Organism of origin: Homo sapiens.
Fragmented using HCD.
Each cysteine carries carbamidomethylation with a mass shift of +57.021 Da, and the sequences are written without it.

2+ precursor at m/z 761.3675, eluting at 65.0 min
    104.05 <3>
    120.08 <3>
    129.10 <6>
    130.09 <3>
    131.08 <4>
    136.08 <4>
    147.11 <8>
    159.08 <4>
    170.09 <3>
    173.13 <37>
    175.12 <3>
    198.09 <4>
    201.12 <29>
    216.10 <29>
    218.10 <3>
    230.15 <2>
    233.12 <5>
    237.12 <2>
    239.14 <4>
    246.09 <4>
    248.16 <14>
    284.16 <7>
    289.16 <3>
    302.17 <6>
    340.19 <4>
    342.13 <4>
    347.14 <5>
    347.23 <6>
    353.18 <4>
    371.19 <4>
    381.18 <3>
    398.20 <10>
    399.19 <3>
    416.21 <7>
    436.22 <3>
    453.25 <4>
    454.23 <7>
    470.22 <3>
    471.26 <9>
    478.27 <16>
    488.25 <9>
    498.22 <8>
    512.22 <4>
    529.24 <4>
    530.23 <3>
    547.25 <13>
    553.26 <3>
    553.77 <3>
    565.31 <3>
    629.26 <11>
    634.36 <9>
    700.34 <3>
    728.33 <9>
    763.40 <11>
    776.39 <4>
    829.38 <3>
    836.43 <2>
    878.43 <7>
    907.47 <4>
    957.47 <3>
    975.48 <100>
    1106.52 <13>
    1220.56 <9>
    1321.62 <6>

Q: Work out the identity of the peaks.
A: [(147.11, "y(1) +K"), (248.16, "y(2) +T"), (347.23, "y(3) +V"), (478.27, "y(4) +M"), (634.36, "y(6) +GV"), (763.40, "y(7) +E"), (878.43, "y(8) +D"), (975.48, "y(9) +P"), (488.25, "y(9)++"), (1106.52, "y(10) +M"), (553.77, "y(10)++"), (1220.56, "y(11) +N"), (1321.62, "y(12) +T"), (201.12, "b(2) +SL"), (302.17, "b(3) +T"), (416.21, "b(4) +N"), (547.25, "b(5) +M"), (129.10, "y(1)-H2O"), (130.09, "y(1)-NH3"), (230.15, "y(2)-H2O"), (957.47, "y(9)-H2O"), (284.16, "b(3)-H2O"), (398.20, "b(4)-H2O"), (399.19, "b(4)-NH3"), (529.24, "b(5)-H2O"), (530.23, "b(5)-NH3"), (173.13, "a(2)"), (198.09, "internal-TN-H2O"), (216.10, "internal-TN"), (218.10, "internal-NM-CO"), (246.09, "internal-NM"), (342.13, "internal-PDE"), (347.14, "internal-TNM"), (498.22, "internal-PDEGV"), (629.26, "internal-PDEGVM"), (104.05, "M immonium")]

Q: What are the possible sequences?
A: SLTNMPDEGVMVTK (firm, 99%)

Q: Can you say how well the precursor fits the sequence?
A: Theoretical m/z 761.3680; mass error -0.7 ppm.